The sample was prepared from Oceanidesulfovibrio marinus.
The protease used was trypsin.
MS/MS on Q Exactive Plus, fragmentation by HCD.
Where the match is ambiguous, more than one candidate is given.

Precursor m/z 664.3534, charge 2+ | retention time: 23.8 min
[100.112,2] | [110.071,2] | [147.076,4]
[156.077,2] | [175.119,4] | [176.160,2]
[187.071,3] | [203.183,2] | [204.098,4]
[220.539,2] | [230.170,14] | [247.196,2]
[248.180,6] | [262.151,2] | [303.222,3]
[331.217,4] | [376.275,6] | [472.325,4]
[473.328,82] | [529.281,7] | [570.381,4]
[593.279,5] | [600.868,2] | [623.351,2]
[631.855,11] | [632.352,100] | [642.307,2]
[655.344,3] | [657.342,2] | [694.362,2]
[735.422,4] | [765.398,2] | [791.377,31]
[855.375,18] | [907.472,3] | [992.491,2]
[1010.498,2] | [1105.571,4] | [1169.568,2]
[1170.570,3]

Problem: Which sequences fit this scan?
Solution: {"(tmt)-TM(ox)DFDPK(tmt)": 0.95}

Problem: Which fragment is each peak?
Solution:
* 230.170 = intact tag
* 303.222 = a_1
* 331.217 = b_1
* 376.275 = y_1
* 473.328 = y_2
* 529.281 = b_3-CH4SO
* 593.279 = b_3
* 632.352 = prec-CH4SO(2+)
* 655.344 = prec-H2O(2+)
* 735.422 = y_4
* 791.377 = b_5-CH4SO
* 855.375 = b_5

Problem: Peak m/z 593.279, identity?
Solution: The ion b_3 accounts for m/z 593.279: the first 3 residues (TMD), charge 1+.

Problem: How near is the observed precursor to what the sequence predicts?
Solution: The theoretical m/z is 664.3520, which gives an error of +2.0 ppm.

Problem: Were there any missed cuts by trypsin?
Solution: There are none.